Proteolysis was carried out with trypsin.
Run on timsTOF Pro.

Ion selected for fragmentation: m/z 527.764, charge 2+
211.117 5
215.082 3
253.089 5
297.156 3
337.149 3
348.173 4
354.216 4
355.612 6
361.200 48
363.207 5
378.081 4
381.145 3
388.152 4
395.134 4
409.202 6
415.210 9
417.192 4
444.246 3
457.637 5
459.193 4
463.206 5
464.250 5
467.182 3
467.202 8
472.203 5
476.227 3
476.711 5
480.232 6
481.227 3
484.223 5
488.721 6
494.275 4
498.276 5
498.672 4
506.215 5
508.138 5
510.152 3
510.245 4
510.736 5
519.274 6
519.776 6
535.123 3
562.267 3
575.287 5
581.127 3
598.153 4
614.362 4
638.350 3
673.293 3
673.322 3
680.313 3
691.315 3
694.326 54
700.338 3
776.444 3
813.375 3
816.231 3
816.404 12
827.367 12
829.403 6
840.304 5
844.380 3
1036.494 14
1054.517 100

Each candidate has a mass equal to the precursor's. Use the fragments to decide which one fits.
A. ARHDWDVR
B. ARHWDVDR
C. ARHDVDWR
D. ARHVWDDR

Option C, ARHDVDWR. For the b and y ions, the match counts are 3 for A, 1 for B, 6 for C and 1 for D.

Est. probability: 99%
What each peak is:
211.12	b2-NH3
337.15	y5-NH3++
348.17	b3-NH3
361.20	y2
459.19	y3-NH3
463.21	b4-NH3
476.23	y3
480.23	b4
562.27	b5-NH3
575.29	y4
673.29	y5-NH3
694.33	b6
827.37	y6
1054.52	precursor